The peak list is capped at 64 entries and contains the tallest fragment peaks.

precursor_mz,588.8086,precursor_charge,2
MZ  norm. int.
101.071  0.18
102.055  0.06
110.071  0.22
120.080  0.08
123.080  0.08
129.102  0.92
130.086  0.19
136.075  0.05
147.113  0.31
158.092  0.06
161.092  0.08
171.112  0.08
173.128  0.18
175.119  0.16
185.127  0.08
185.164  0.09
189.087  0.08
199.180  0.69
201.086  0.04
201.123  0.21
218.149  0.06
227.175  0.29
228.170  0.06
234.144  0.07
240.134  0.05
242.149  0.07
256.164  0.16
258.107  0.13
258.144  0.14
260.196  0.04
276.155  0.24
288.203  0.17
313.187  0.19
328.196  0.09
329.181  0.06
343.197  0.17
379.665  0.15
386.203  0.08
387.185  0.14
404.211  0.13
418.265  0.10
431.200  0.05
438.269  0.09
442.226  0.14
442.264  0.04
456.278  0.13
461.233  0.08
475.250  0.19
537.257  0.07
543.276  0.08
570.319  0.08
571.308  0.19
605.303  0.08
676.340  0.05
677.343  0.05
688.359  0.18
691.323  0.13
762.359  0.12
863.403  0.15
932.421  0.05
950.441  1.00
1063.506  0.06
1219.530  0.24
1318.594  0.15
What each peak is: 101.071 [immonium Q], 102.055 [immonium E], 129.102 [y1-H2O], 130.086 [y1-NH3], 147.113 [y1], 199.180 [a2], 227.175 [b2], 258.144 [y2-NH3], 461.233 [y4], 691.323 [y6], 762.359 [y7], 863.403 [y8], 932.421 [y9-H2O], 950.441 [y9], 1063.506 [y10]
Interpretation: LLSTATEEGQK [almost certain]
Modified residues: none | Elemental formula: C49H85N13O20 | Precursor mass error: -0.6 ppm | Bond coverage: 7 of 10 | Measured neutral mass: 1175.603 Da | Stretches of unproven order: T6-E7, E8-Q10

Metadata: The origin of the sample is Nicotiana benthamiana. Recorded for this sample: material: leaf nuclear fractions and isolated Cajal bodies; extract: fluorescence-activated sorted nuclei and particles, crosslink reversed; method: label-free, Orbitrap Exploris 480, top20 HCD; pooled peak list. Digestion of the proteins employed trypsin. Peaks come from MaxQuant's processed lists, in which most multiply charged fragments are given as 1+.